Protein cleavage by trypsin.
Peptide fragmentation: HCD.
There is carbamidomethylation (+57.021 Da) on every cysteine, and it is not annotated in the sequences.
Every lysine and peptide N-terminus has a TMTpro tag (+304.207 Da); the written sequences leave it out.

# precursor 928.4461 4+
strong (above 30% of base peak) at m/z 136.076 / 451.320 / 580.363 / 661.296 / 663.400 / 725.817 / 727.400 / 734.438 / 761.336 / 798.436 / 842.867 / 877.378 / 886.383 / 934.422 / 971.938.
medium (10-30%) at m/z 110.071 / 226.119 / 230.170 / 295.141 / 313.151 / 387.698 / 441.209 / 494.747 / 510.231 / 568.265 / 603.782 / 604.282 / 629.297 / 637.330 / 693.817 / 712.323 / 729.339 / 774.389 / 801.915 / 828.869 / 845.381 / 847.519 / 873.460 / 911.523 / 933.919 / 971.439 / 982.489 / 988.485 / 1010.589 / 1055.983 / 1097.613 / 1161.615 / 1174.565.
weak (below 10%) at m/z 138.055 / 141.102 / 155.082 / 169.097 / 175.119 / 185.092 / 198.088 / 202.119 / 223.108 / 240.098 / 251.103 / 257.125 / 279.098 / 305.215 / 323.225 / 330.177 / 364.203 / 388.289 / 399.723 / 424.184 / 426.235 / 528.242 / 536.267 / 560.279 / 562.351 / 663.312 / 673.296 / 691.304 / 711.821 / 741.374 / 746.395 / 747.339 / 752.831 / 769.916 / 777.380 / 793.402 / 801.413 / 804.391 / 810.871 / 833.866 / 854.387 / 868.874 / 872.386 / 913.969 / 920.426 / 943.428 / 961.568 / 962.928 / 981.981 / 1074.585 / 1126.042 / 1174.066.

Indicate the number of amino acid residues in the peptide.
Its length is 28 residues.

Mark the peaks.
imm. H 110.07
imm. Y 136.08
PA-CO internal 141.10
GP internal 155.08
PA internal 169.10
PS internal 185.09
YS-CO internal 223.11
GPA internal 226.12
YS internal 251.10
QQ internal 257.13
PSQ-H2O internal 295.14
whole tag 305.22
PSQ internal 313.15
y3²⁺ 364.20
b4²⁺ 387.70
y4²⁺ 399.72
PSQQ internal 441.21
y1 451.32
b6²⁺ 494.75
PSQQS internal 528.24
y2-H2O 562.35
b7²⁺ 568.27
y2 580.36
b8²⁺ 603.78
b8²⁺ 13C 604.28
b3 637.33
b9²⁺ 661.30
y3-CH4SO 663.40
PSQQSY internal 691.30
b10²⁺ 725.82
y3 727.40
y4-CH4SO 734.44
a4 746.40
b11²⁺ 761.34
b4 774.39
y4 798.44
y11²⁺ 801.41
y11²⁺ 13C 801.92
b12-H2O²⁺ 833.87
b12²⁺ 842.87
y5-CH4SO 847.52
b5 873.46
b13-H2O²⁺ 877.38
b13²⁺ 886.38
y5 911.52
y14²⁺ 913.97
b14-H2O²⁺ 933.92
b14-NH3²⁺ 934.42
b15-NH3²⁺ 962.93
b15²⁺ 971.44
b15²⁺ 13C 971.94
b6 988.49
y6-CH4SO 1010.59
y6 1074.59
y7-CH4SO 1097.61
y7 1161.62

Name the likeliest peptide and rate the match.
NSMHVDM[Oxidation]ADEAYSIGPAPSQQSYLAM[Oxidation]EK [99%]

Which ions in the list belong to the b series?
b3, b4, b5, b6, b7, b8, b9, b10, b11, b12, b13 and b15.

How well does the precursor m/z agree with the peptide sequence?
Computed m/z 928.4463, giving -0.2 ppm error.

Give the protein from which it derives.
Methylcrotonoyl-CoA carboxylase subunit alpha, mitochondrial (Mccc1, Q99MR8), residues 81 to 108.

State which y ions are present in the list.
y1, y2, y3, y4, y5, y6, y7, y11 and y14.